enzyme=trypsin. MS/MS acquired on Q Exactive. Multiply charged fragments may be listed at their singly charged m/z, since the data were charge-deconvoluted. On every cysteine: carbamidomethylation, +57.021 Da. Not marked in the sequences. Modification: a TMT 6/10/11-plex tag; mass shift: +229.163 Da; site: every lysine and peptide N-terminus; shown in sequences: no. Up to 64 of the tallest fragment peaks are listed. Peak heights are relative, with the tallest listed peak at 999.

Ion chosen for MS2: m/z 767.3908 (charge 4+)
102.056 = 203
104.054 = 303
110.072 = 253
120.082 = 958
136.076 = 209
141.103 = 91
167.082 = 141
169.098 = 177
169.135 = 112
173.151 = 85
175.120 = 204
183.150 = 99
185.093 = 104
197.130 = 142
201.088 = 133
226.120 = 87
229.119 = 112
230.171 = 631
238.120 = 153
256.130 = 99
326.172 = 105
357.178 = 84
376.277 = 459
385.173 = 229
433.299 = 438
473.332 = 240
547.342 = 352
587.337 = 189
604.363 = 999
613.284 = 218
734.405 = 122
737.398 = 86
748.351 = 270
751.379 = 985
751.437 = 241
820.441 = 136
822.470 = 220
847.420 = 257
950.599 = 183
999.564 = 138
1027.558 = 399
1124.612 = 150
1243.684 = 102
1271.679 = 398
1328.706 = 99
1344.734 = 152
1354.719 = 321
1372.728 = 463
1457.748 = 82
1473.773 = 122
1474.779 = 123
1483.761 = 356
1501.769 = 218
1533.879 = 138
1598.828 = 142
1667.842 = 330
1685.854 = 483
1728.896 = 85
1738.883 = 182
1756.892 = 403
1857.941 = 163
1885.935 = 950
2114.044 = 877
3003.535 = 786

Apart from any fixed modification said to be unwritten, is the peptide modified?
No modification to report.

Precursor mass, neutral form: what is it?
Take the m/z, subtract 1.00728, multiply what remains by 4, and you get 3065.534 Da.

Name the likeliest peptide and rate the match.
  FRPSYFPFTEPSAEIDMAFGNGK, secure

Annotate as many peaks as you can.
y4 604.36 | imm(F) 120.08 | b14 1885.94 | b16 2114.04 | intact tag 230.17 | b12 1685.85 | b9 1372.73 | y1 376.28 | y2 433.30 | b13 1756.89 | b6 1027.56 | b8 1271.68 | b10-H2O 1483.76 | y3 547.34 | b12-H2O 1667.84 | b9-H2O 1354.72 | imm(M) 104.05 | y5 751.44 | internal-EPSA 385.17 | y6 822.47 | b10 1501.77 | internal-PSAEID 613.28 | imm(Y) 136.08 | imm(E) 102.06 | y4-NH3 587.34 | b13-H2O 1738.88 | a14 1857.94 | internal-PSA-H2O 238.12 | a9 1344.73 | b7 1124.61 | b11 1598.83 | internal-PS-H2O 167.08 | a6 999.56 | internal-AE 201.09 | a10+i 1474.78 | y5-NH3 734.41 | a10 1473.77 | internal-ID 229.12 | internal-PS 185.09 | a8 1243.68 | internal-PSA 256.13 | a13 1728.90

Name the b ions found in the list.
b6, b7, b8, b9, b10, b11, b12, b13, b14 and b16.

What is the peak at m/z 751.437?
The identity of the m/z 751.437 peak is y5: the last 5 residues (FGNGK), charge 1+.